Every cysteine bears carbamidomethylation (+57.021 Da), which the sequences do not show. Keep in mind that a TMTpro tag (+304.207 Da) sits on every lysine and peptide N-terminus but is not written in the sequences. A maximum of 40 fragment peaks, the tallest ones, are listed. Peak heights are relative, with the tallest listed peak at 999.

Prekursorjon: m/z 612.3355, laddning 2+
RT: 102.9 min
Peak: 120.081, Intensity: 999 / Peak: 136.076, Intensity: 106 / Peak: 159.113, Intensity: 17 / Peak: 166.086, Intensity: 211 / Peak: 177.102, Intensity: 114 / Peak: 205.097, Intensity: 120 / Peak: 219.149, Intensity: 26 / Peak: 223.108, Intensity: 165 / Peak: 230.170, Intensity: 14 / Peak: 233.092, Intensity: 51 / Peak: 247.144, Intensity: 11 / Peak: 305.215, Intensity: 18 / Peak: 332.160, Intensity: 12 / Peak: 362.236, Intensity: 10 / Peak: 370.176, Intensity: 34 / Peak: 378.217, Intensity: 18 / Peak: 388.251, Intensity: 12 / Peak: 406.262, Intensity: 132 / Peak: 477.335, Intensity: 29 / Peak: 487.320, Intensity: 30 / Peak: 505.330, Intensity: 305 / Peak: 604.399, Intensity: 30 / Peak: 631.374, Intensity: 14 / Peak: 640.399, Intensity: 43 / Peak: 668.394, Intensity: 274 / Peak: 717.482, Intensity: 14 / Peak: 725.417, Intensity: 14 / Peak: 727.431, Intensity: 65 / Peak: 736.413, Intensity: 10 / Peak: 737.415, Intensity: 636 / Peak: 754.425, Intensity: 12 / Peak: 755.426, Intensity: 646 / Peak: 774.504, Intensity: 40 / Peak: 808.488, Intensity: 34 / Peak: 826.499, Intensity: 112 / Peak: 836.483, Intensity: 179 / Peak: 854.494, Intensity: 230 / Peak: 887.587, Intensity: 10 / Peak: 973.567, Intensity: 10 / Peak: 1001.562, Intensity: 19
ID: TVYSVFGF
Match confidence: very high, 99%
Next best: none found
Monoisotopic mass: 1222.6559 Da | Precursor error: +0.5 ppm | Intensity explained: 91% | Cleavages seen: 7 of 7 | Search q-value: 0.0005 | Neutral mass: 1222.656 Da | Specificity: one end was not made by the enzyme
Fragment annotation:
120.081: F immonium
136.076: Y immonium
166.086: y1
205.097: y2-H2O
219.149: int(VF-CO)
223.108: y2
247.144: int(VF)
305.215: tag ion
370.176: y3
406.262: b1
477.335: a2
487.320: b2-H2O
505.330: b2
640.399: a3
668.394: b3
727.431: a4
737.415: b4-H2O
755.426: b4
826.499: a5
836.483: b5-H2O
854.494: b5
973.567: a6
1001.562: b6

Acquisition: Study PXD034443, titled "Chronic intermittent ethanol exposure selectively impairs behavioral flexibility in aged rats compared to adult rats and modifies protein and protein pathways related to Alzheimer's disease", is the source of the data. The sample derives from Rattus norvegicus. Young adult (8 weeks) and aged (70 weeks) rats received ethanol or water by gavage every other day ten times, then were tested for spatial memory and behavioral flexibility. Hippocampal proteomes and phosphoproteomes were compared between ethanol- and water-treated rats within each age group using TMTpro multiplexing, with one plex per age group fractionated into many runs. Recorded for this sample: material: hippocampus; time: aged (70 weeks old at start); tmt mix: ethanol gavage and water gavage rats; fraction: 5. Digested with trypsin. MS instrument: Q Exactive HF.